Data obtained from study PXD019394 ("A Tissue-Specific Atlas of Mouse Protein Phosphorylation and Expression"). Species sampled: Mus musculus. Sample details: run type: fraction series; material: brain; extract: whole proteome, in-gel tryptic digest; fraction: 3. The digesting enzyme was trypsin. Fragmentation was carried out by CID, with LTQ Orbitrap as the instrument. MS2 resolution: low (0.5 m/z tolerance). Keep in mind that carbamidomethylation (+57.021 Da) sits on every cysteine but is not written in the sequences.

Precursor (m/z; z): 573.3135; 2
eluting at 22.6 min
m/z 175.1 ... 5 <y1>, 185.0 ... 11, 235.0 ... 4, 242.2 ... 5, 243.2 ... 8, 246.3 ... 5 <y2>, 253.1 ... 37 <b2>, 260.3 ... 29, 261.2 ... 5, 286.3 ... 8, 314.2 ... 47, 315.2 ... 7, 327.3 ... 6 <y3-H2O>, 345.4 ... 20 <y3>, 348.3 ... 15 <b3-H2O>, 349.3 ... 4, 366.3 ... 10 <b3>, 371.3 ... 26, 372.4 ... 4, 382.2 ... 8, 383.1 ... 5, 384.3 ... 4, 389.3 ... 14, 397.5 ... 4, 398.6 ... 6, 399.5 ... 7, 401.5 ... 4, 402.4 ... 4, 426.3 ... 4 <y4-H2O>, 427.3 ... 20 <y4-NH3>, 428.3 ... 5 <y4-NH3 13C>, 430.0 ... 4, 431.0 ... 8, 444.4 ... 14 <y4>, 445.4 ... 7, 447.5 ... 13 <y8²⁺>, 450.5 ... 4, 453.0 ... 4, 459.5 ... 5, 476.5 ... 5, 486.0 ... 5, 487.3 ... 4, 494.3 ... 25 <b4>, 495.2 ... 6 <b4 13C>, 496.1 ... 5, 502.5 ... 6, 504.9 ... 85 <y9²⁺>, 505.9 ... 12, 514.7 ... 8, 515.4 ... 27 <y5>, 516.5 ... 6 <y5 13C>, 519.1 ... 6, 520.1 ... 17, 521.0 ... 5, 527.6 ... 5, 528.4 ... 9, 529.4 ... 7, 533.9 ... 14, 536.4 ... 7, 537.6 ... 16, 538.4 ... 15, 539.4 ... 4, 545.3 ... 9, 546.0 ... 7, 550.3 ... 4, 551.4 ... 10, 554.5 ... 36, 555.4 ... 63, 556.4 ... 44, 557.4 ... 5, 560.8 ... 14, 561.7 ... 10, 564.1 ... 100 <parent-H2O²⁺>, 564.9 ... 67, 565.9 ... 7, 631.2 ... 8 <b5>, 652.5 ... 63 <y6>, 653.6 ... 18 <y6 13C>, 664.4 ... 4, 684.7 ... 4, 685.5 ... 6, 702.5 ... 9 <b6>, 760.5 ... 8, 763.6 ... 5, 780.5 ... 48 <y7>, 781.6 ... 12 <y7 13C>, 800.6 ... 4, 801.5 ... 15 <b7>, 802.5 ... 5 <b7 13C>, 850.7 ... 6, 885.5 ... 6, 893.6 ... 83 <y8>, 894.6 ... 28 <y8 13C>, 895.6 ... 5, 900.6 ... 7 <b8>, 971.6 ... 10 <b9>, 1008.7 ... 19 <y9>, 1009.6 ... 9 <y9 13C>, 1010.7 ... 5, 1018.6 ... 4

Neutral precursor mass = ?
Take the m/z, subtract 1.00728, multiply what remains by 2, and you get 1144.612 Da.

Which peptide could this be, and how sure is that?
HDLQHAVVAR (confidence 0.99)

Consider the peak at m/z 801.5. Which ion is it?
At m/z 801.5: b7, corresponding to the first 7 residues (HDLQHAV), charge 1+.

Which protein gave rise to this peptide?
Contactin-associated protein-like 2 (Cntnap2, Q9CPW0), residues 148 to 157.

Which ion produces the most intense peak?
The ion at m/z 564.1 is parent-H2O²⁺, corresponding to the whole peptide after loss of water.

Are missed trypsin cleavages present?
It has none.